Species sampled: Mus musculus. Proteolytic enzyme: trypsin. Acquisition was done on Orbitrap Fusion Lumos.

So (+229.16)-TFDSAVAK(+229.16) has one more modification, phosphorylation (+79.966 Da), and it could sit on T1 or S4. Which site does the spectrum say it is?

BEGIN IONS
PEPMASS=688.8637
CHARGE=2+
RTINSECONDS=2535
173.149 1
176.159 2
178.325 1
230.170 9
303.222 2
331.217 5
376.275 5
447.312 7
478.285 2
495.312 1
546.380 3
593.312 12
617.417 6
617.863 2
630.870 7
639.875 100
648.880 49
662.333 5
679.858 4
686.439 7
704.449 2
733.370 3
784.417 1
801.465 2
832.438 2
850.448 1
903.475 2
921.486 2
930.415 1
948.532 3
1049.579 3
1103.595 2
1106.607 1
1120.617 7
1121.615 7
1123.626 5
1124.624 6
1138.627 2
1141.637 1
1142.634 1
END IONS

S4 bears the modification, and the peptide is (+229.16)-TFDS(+79.97)AVAK(+229.16). A modification at S4 accounts for b(1) at 331.217, b(2) at 478.285 and b(3) at 593.312, whereas one at T1 does not.

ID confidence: firm, 99%
Labelled peaks: 230.170 is whole tag | 303.222 is a(1) | 331.217 is b(1) | 376.275 is y(1) | 447.312 is y(2) | 478.285 is b(2) | 546.380 is y(3) | 593.312 is b(3) | 617.417 is y(4) | 639.875 is p-98^2 | 662.333 is b(4)-98 | 679.858 is p-18^2 | 686.439 is y(5)-98 | 733.370 is b(5)-98 | 784.417 is y(5) | 801.465 is y(6)-98 | 832.438 is b(6)-98 | 903.475 is b(7)-98 | 930.415 is b(6) | 948.532 is y(7)-98